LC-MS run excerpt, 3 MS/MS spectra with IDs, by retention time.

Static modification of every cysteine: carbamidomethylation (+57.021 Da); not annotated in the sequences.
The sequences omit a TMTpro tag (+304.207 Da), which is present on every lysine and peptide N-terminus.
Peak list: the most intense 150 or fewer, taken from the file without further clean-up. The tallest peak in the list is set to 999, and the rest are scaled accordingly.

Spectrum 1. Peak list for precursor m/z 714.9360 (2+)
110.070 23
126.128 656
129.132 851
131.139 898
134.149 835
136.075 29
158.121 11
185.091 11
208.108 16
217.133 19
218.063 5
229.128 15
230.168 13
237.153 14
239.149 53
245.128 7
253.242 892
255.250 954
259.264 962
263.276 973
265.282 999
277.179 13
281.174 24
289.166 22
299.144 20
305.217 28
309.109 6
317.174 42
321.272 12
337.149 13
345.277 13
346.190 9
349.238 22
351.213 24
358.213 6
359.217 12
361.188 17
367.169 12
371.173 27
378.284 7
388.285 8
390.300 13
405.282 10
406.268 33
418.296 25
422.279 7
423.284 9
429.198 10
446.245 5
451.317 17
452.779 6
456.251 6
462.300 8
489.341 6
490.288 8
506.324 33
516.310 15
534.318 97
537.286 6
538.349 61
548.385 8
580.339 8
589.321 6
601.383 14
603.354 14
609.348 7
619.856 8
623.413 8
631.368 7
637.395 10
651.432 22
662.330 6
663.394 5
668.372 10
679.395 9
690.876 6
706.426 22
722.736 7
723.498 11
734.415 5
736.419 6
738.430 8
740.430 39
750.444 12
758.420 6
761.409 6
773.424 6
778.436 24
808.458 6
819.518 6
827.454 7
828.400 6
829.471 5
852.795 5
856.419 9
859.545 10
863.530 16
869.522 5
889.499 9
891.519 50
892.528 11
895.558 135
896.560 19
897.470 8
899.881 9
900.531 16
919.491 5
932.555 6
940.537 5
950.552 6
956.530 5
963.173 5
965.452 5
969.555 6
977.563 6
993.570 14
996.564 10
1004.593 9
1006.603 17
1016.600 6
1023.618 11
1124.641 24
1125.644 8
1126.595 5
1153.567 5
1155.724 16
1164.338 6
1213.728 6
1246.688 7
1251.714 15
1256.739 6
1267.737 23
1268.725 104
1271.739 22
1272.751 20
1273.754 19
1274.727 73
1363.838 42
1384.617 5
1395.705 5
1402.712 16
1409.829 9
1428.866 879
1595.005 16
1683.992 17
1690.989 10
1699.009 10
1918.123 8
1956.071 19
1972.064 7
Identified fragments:
451.317: y1+ +K
538.349: y2+ +S
651.432: y3+ +I
895.558: y5+ +PF
1023.618: y6+ +Q
534.318: b2+ +TQ
631.368: b3+ +P
778.436: b4+ +F
891.519: b5+ +I
516.310: b2-H2O+
761.409: b4-NH3+
506.324: a2+
750.444: a4+
863.530: a5+
706.426: precursor-NH3++
1428.866: precursor+
126.128: reporter
129.132: reporter
131.139: reporter
134.149: reporter
892.528: b5+ isotope
896.560: y5+ isotope
Match: TQPFISK 90%
Theoretical neutral mass: 1427.8633 Da

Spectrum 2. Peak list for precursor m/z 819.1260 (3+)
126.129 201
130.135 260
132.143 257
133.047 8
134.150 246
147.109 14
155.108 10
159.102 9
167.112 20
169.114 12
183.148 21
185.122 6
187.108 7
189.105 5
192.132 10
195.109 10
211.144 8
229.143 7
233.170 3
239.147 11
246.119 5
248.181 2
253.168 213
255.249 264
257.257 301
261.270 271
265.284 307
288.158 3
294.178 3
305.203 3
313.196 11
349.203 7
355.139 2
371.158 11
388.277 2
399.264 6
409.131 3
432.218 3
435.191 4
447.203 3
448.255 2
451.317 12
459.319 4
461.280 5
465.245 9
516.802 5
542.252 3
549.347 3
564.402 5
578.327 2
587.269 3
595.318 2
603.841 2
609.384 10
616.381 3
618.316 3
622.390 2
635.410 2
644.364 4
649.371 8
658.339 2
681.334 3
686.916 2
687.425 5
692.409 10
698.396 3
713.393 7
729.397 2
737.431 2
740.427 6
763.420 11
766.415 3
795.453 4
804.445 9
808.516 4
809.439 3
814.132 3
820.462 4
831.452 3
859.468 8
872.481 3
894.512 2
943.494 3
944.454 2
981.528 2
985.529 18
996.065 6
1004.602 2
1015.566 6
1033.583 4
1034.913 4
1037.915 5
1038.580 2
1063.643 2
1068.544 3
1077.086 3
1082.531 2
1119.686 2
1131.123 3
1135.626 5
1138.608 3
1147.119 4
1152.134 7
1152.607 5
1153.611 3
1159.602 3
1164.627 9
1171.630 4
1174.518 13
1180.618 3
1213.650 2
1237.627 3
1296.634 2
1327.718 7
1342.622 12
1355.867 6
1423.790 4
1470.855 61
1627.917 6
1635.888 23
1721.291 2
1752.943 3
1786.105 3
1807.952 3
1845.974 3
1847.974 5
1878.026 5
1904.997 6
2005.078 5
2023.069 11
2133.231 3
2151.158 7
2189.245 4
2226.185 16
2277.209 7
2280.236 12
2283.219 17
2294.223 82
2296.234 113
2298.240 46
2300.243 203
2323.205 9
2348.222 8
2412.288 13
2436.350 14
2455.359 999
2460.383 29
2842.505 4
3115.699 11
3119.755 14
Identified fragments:
451.317: y1+ +K
609.384: y3+ +GT
305.203: y3++
740.427: y4+ +M
985.529: y7+ +SGT
1213.650: y9+ +LD
1423.790: y11+ +PL
1878.026: y15+
996.065: y16++ +L
465.245: b1+ +C
578.327: b2+ +L
649.371: b3+ +A
763.420: b4+ +N
516.802: b6++ +LR
1470.855: b10+
2005.078: b16+
1082.531: y8-H2O+
859.468: b5-NH3+
1015.566: b6-NH3+
943.494: b15-H2O++
2455.359: precursor+
126.129: reporter
130.135: reporter
132.143: reporter
134.150: reporter
Match: CLANLRPLLDSGTMGTK 90%
Theoretical neutral mass: 2454.3584 Da

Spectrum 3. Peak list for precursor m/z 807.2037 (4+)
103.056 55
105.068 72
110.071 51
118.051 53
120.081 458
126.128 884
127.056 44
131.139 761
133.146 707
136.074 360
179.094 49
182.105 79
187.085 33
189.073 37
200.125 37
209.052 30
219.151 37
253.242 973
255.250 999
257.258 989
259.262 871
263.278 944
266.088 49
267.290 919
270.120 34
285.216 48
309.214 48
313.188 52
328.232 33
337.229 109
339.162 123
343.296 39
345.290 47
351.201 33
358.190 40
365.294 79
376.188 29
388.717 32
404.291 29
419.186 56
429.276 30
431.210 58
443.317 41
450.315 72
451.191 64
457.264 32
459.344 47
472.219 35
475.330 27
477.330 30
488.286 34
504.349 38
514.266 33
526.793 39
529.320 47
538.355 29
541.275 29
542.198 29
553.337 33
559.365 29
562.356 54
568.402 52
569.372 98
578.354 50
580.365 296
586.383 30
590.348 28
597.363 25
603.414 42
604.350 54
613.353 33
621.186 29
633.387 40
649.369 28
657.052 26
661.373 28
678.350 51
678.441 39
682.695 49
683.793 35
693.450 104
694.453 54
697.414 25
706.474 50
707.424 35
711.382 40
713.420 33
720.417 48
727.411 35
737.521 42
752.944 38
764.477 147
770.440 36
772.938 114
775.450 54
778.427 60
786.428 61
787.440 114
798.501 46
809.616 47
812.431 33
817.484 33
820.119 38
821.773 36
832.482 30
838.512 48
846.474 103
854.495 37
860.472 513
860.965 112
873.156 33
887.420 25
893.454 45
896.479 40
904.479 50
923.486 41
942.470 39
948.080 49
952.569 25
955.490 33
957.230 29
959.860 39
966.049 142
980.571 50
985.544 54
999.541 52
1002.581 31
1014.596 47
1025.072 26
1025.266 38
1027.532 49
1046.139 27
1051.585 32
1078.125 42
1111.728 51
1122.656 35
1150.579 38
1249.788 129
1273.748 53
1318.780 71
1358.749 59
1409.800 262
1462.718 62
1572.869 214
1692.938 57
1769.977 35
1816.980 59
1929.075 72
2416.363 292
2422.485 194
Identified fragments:
580.365: y2+ +EK
693.450: y3+ +L
764.477: y4+ +A
737.521: b1+ +K
1249.788: b6+
1409.800: b7+ +C
1572.869: b8+ +Y
860.472: b9++ +F
1816.980: b10+ +P
562.356: y2-H2O+
559.365: b5-H2O++
778.427: b8-NH3++
120.081: immonium F
136.074: immonium Y
126.128: reporter
131.139: reporter
133.146: reporter
694.453: y3+ isotope
Match: KLGVENCYFPIFVSQAALEK 90%
Theoretical neutral mass: 3224.8089 Da

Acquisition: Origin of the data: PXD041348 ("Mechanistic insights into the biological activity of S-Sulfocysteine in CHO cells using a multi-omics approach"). The analysed material came from Cricetulus griseus. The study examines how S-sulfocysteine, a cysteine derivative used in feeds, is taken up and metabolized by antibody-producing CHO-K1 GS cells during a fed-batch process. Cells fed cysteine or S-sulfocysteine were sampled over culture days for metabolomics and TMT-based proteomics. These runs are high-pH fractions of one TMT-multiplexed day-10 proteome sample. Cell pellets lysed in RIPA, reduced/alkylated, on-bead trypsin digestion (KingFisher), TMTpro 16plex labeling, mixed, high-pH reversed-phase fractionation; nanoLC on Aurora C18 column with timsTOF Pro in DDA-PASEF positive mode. Sample details: run type: fraction series; strain: CHO-K1 GS; material: cells; extract: tryptic peptides, high pH reversed-phase fraction; fraction: fraction 4. Enzyme: trypsin. Instrument for these spectra: timsTOF Pro.